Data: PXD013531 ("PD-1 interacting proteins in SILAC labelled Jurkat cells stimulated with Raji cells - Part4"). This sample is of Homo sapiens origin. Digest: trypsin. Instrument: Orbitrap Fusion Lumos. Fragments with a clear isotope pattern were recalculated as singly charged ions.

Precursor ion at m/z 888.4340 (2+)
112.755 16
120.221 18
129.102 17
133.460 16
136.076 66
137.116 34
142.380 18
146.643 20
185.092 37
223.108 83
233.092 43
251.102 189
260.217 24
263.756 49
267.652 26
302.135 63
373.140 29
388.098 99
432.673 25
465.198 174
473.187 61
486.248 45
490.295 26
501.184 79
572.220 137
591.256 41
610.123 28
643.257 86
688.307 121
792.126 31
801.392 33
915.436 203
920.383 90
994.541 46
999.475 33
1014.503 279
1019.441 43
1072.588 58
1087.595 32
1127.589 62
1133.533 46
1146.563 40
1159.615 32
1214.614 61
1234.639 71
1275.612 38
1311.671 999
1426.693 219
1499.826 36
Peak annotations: 486.248 y4, 688.307 y6, 801.392 y7, 915.436 y8, 1014.503 y9, 1127.589 y10, 1214.614 y11, 1311.671 y12, 1426.693 y13, 251.102 b2, 465.198 b4, 137.116 y1-H2O, 233.092 b2-H2O, 223.108 a2, 185.092 int(PS), 302.135 int(SVD), 136.076 immonium Y
Match: YSVDPSIVNISDEMAK(+8)
Chance of being right: 99%
Molecular formula: C70[13C]6H122N16[15N]2O28S
Calculated monoisotopic mass: 1774.8539 Da
Precursor error: -0.2 ppm
Matched intensity: 66%
Cleavages seen: 10 of 15
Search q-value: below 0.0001
Stretches of unproven order: Y1-S2, S11-D12, E13-K16